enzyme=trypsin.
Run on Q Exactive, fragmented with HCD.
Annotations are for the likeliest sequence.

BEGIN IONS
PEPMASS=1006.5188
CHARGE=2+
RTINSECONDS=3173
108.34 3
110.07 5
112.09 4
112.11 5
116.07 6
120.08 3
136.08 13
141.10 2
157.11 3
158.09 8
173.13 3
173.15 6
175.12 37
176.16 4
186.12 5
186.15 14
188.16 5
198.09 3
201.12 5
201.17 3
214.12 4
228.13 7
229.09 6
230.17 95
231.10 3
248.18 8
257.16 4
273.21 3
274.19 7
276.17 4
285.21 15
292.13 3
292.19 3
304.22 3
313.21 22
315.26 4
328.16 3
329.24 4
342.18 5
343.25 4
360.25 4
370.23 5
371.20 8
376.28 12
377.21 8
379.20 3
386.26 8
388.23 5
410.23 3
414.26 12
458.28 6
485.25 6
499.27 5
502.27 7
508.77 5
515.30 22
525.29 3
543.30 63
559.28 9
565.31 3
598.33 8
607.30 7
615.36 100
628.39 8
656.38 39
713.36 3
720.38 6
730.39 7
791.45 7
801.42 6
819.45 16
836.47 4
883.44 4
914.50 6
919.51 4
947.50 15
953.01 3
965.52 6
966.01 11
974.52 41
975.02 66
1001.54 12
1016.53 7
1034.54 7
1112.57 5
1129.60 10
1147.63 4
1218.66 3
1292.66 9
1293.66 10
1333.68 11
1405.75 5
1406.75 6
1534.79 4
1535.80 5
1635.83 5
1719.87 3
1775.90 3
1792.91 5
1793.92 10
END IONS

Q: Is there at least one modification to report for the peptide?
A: Yes, it has a TMT 6/10/11-plex tag on the N-terminus and oxidation on M1.

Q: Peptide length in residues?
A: 15 residues long.

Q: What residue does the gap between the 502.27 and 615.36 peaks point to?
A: The residue matching the gap of 113.09 is leucine or isoleucine (L/I), residue mass 113.08.

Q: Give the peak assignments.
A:
y1	175.12
y2	274.19
y3	388.23
y4	502.27
y5	615.36
y6	730.39
y7	801.42
y8	914.50
y9	1001.54
y10	1129.60
y11	1292.66
y12	1405.75
y13	1534.79
y14	1635.83
b1	377.21
b3	607.30
b4	720.38
b5	883.44
y1-H2O	157.11
y1-NH3	158.09
y2-NH3	257.16
y3-NH3	371.20
y4-NH3	485.25
y5-NH3	598.33
y6-NH3	713.36
y10-NH3	1112.57
b2-CH4SO	414.26
b3-CH4SO	543.30
b4-CH4SO	656.38
b5-CH4SO	819.45
b6-CH4SO	947.50
b7-CH4SO	1034.54
b8-CH4SO	1147.63
b9-CH4SO	1218.66
b10-CH4SO	1333.68
prec-CH4SO++	974.52
int(NNV)	328.16
int(LNN)	342.18
immonium R-NH3	112.09
immonium Y	136.08
whole tag	230.17
prec-CH4SO++ M+1	975.02
y11 M+1	1293.66
y12 M+1	1406.75
y13 M+1	1535.80

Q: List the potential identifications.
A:
1. [+229.1629]-M[+15.9949]TELYQSLADLNNVR (0.99)

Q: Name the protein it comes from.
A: Dystrophin (Dmd, P11531), residues 3081 to 3095.

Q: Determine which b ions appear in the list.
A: b1, b3, b4 and b5.